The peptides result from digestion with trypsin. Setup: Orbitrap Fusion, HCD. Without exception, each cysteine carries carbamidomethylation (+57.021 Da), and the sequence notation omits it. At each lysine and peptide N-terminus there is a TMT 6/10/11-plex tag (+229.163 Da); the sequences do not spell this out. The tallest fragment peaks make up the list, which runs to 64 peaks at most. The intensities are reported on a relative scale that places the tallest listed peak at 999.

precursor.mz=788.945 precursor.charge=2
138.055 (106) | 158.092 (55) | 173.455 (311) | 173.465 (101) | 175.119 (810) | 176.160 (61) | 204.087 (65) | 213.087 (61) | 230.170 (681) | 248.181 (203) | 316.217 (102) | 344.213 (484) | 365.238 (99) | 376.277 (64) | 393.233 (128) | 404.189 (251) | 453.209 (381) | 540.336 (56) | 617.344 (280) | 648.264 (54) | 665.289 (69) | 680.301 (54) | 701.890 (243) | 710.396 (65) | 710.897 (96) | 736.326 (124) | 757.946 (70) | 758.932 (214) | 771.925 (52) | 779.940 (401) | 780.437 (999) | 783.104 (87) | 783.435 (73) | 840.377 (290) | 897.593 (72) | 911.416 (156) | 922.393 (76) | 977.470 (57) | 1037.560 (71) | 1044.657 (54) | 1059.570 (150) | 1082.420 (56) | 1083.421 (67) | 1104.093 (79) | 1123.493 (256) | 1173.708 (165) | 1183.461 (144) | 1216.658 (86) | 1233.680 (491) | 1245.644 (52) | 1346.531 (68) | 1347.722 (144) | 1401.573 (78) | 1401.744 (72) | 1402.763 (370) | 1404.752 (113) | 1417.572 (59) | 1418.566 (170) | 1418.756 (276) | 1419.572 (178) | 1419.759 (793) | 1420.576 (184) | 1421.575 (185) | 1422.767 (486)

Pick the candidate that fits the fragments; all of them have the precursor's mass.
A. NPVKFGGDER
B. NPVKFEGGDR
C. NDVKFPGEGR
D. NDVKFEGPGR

B, NPVKFEGGDR. The matched b and y ions number 11 for A, 13 for B, 6 for C and 6 for D.

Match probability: 0.99
Marked peaks:
y1-17: 158.092
y1: 175.119
cleaved tag: 230.170
a1: 316.217
b1: 344.213
y4: 404.189
b3: 540.336
y9(2+): 617.344
y6: 680.301
b9(2+): 701.890
parent-18(2+): 779.940
parent-17(2+): 780.437
b4: 897.593
y7: 1037.560
b5: 1044.657
b6: 1173.708
y9-17: 1216.658
y9: 1233.680
b9: 1402.763